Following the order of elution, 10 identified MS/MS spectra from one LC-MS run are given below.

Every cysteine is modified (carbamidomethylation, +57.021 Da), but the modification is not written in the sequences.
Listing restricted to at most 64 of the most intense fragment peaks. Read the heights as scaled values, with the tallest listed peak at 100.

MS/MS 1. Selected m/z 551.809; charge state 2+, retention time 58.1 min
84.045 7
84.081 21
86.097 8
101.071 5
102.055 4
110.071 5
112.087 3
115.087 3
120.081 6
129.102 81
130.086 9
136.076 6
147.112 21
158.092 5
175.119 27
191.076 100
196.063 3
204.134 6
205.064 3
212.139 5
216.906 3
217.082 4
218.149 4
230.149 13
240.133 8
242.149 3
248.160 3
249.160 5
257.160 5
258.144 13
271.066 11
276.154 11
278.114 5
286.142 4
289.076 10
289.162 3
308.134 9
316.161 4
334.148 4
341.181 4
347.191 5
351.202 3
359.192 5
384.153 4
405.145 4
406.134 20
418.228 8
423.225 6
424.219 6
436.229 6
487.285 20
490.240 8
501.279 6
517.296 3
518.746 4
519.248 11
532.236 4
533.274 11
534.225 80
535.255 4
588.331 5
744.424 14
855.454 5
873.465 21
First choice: TKEGVAVAAEK
Reliability: 99%
Annotated peaks: 129.102 = y1-H2O, 873.465 = y9, 147.112 = y1, 84.081 = immonium K-NH3, 744.424 = y8, 258.144 = b5++, 230.149 = b2, 276.154 = y2, 130.086 = y1-NH3, 418.228 = y4, 84.045 = immonium E-H2O, 501.279 = y10++, 359.192 = b3, 588.331 = y6, 347.191 = y3, 855.454 = y9-H2O, 212.139 = b2-H2O, 102.055 = immonium E, 341.181 = b3-H2O, 242.149 = int AVA, 517.296 = y5

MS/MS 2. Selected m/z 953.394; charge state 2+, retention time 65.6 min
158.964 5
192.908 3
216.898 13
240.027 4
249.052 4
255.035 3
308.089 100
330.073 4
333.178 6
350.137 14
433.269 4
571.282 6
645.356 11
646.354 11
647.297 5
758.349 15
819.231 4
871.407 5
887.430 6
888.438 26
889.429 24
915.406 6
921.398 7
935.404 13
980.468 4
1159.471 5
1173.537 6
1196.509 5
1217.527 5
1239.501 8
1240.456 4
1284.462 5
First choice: LGM(ox)GQEDEDTQDTHGEK
Reliability: 90%
Annotated peaks: 921.398 = parent-CH4SO++, 915.406 = y8, 333.178 = y3, 571.282 = y5, 1159.471 = y10

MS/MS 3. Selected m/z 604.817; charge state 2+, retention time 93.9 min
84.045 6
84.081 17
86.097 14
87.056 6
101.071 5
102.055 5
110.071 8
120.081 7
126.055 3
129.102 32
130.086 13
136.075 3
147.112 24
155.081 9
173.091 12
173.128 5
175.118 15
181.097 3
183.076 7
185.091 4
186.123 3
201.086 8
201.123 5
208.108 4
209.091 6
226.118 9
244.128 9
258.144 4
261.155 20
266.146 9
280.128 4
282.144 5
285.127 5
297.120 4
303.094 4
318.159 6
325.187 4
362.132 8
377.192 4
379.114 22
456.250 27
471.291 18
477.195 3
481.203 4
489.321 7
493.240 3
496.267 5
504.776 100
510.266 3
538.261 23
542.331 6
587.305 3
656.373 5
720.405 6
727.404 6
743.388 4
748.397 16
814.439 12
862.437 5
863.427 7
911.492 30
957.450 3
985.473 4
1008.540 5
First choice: EAPPSANAPINK
Reliability: 99%
Annotated peaks: 504.776 = y10++, 129.102 = y1-H2O, 911.492 = y9, 456.250 = y9++, 147.112 = y1, 538.261 = int PPSANA, 261.155 = y2, 471.291 = y4, 84.081 = immonium K-NH3, 86.097 = immonium L/I, 130.086 = y1-NH3, 173.091 = a2, 814.439 = y8, 266.146 = int APP, 244.128 = y2-NH3, 201.086 = b2, 183.076 = b2-H2O, 84.045 = immonium E-H2O, 87.056 = immonium N, 727.404 = y7, 542.331 = y5, 496.267 = y10-NH3++, 656.373 = y6, 102.055 = a1, 1008.540 = y10, 282.144 = int PPS, 325.187 = int PIN, 185.091 = int PS, 280.128 = b3-H2O

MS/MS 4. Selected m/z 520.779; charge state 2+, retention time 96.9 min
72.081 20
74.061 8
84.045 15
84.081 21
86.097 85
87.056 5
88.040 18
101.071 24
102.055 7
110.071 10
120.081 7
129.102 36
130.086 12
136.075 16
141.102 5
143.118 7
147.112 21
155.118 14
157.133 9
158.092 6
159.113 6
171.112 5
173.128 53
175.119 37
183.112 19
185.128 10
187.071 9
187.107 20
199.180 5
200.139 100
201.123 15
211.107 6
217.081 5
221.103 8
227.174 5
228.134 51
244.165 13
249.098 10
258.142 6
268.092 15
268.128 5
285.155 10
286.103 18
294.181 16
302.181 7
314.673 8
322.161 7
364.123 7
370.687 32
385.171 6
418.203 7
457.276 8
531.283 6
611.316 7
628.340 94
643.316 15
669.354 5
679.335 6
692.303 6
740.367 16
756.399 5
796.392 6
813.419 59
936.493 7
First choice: NLGQPIQDR
Reliability: 99%
Annotated peaks: 200.139 = a2, 628.340 = y5, 86.097 = immonium L/I, 813.419 = y7, 228.134 = b2, 175.119 = y1, 101.071 = immonium Q, 88.040 = immonium D, 84.045 = immonium Q-NH3, 285.155 = b3, 314.673 = y5++, 143.118 = int LG-CO, 418.203 = y3, 611.316 = y5-NH3, 796.392 = y7-NH3, 211.107 = b2-NH3, 158.092 = y1-NH3, 531.283 = y4, 756.399 = y6, 87.056 = a1, 171.112 = int LG, 268.128 = b3-NH3

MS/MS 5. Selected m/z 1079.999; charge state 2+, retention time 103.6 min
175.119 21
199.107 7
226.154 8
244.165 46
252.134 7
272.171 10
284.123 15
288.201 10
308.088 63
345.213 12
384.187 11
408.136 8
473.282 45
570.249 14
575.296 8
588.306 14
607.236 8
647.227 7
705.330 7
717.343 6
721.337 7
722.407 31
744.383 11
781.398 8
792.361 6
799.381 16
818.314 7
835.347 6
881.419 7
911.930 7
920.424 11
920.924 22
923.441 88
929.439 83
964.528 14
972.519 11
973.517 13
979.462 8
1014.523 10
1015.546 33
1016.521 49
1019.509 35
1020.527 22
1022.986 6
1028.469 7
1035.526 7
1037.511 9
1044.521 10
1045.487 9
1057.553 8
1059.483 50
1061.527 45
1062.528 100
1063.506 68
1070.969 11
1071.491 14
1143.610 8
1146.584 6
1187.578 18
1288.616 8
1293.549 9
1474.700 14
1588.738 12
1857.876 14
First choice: DSVPTANGETKPEEETETPK
Reliability: 90%
Annotated peaks: 929.439 = y17++, 1059.483 = y9, 244.165 = y2, 920.924 = y17-NH3++, 1187.578 = y10, 284.123 = b3-H2O, 1857.876 = y17, 1071.491 = parent-NH3++, 570.249 = int PTANGE, 1474.700 = y13, 345.213 = y3, 1588.738 = y14, 384.187 = int PTAN, 920.424 = y17-H2O++, 575.296 = y5, 226.154 = y2-H2O, 1288.616 = y11

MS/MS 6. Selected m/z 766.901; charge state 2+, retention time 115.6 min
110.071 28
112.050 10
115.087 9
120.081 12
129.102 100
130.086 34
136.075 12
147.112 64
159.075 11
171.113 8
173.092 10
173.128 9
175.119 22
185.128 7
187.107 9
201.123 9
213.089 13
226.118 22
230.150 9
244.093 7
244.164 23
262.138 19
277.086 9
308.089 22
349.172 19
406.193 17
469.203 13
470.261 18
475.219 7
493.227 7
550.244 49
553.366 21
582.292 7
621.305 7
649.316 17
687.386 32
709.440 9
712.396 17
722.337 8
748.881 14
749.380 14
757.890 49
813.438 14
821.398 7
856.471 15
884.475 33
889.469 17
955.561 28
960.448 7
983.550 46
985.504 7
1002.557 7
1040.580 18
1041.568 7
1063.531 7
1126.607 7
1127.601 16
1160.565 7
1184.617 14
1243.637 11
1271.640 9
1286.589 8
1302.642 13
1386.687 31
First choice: RLAELETAVGSGSDK
Reliability: 99%
Annotated peaks: 129.102 = y1-H2O, 147.112 = y1, 550.244 = y6, 757.890 = parent-H2O++, 983.550 = b9, 130.086 = y1-NH3, 884.475 = b8, 1386.687 = b14, 955.561 = a9, 349.172 = y3, 262.138 = y2, 1040.580 = b10, 712.396 = b6, 406.193 = y4, 649.316 = y7, 1127.601 = b11, 1184.617 = b12, 813.438 = b7, 173.092 = int TA, 1271.640 = b13, 171.113 = int AV, 475.219 = y5-H2O, 493.227 = y5, 1063.531 = y11, 185.128 = int LA, 821.398 = y9

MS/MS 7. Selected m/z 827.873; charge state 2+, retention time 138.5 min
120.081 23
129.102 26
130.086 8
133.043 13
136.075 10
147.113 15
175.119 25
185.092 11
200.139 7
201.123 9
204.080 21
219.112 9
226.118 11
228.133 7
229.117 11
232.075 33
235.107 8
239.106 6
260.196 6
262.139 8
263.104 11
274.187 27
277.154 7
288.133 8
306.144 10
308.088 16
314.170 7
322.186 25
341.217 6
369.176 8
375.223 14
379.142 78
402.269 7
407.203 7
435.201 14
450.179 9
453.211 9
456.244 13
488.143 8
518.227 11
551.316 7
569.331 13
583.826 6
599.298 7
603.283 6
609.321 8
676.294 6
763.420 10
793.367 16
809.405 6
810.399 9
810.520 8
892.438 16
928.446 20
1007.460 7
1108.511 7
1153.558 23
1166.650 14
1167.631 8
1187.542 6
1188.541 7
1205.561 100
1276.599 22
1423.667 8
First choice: CAFAPTDVTSESDVR
Reliability: 99%
Annotated peaks: 1205.561 = y11, 379.142 = b3, 232.075 = b2, 274.187 = y2, 175.119 = y1, 120.081 = immonium F, 1276.599 = y12, 204.080 = a2, 793.367 = y7, 892.438 = y8, 133.043 = a1, 219.112 = int AF, 201.123 = int VT, 450.179 = b4, 1423.667 = y13, 1007.460 = y9, 1188.541 = y11-NH3, 1108.511 = y10, 603.283 = y11++, 1187.542 = y11-H2O

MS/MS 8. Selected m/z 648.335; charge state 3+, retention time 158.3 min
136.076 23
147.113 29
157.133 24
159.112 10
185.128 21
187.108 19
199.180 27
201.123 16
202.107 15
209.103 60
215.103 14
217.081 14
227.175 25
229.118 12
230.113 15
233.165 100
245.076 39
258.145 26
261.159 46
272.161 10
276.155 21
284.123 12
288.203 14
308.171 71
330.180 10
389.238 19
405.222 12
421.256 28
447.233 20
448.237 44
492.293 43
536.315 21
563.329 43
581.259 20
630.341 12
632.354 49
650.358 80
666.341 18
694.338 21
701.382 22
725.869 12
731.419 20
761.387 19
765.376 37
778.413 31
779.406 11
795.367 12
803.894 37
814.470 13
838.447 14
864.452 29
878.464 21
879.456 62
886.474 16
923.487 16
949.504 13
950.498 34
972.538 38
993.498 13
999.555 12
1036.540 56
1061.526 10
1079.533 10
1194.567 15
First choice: AHVLAASVDEATQNFLEK
Reliability: 99%
Annotated peaks: 233.165 = int FL-CO, 650.358 = b7, 308.171 = b3, 879.456 = y7, 209.103 = b2, 632.354 = b7-H2O, 261.159 = int FL, 492.293 = b5, 563.329 = b6, 245.076 = int DE, 950.498 = y8, 778.413 = y6, 147.113 = y1, 864.452 = b9, 421.256 = b4, 258.145 = y2-H2O, 157.133 = int LA-CO, 185.128 = int LA, 276.155 = y2, 731.419 = b8-H2O, 389.238 = y3, 761.387 = y6-NH3, 187.108 = int SV, 230.113 = int TQ, 1194.567 = y10, 215.103 = int VD, 217.081 = int DE-CO, 993.498 = b10, 159.112 = int SV-CO, 1079.533 = y9, 1061.526 = y9-H2O

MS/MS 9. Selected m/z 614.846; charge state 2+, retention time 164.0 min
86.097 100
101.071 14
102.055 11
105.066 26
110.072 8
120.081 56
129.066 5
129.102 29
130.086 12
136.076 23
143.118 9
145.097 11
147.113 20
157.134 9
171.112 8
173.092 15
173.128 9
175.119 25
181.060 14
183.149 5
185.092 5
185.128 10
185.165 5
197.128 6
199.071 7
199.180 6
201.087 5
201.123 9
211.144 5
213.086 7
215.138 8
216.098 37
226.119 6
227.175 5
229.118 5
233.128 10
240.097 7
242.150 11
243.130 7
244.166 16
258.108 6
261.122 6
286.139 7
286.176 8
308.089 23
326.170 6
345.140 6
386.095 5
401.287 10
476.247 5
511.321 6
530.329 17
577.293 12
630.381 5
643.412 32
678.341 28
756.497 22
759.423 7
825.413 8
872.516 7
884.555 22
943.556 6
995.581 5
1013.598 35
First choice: SQEQLLEILR
Reliability: 99%
Annotated peaks: 86.097 = immonium L/I, 216.098 = b2, 1013.598 = y8, 643.412 = y5, 175.119 = y1, 884.555 = y7, 756.497 = y6, 530.329 = y4, 101.071 = immonium Q, 102.055 = immonium E, 401.287 = y3, 199.071 = b2-NH3, 345.140 = b3, 995.581 = y8-H2O

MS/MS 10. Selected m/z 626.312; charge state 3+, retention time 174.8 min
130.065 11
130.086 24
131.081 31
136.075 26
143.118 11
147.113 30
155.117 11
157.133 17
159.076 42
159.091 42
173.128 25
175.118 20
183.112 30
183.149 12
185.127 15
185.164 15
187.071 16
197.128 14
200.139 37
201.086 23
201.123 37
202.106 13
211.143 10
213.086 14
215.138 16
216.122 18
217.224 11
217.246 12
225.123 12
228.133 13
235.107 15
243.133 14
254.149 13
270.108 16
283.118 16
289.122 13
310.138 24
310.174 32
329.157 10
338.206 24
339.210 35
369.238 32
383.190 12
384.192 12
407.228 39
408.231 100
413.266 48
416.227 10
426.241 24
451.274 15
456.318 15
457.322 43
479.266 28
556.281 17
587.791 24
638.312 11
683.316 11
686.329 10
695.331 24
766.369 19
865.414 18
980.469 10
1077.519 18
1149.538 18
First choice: NLWAAFPPDVAGNVDYK
Reliability: 99%
Annotated peaks: 159.091 = immonium W, 200.139 = a2, 310.174 = y2, 147.113 = y1, 136.075 = immonium Y, 695.331 = y6, 310.138 = int PPD, 587.791 = y11++, 130.086 = y1-NH3, 766.369 = y7, 1077.519 = y10, 556.281 = b5, 228.133 = b2, 383.190 = int PDVA, 638.312 = y5, 329.157 = int WAA, 980.469 = y9, 686.329 = b6-NH3

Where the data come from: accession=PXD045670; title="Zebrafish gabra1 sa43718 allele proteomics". Sample: Danio rerio. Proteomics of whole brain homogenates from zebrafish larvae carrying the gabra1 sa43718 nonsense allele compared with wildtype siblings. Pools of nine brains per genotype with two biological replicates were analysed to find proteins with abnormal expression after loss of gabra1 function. The protein sample was treated with trypsin for digestion. The spectra were recorded on Q Exactive.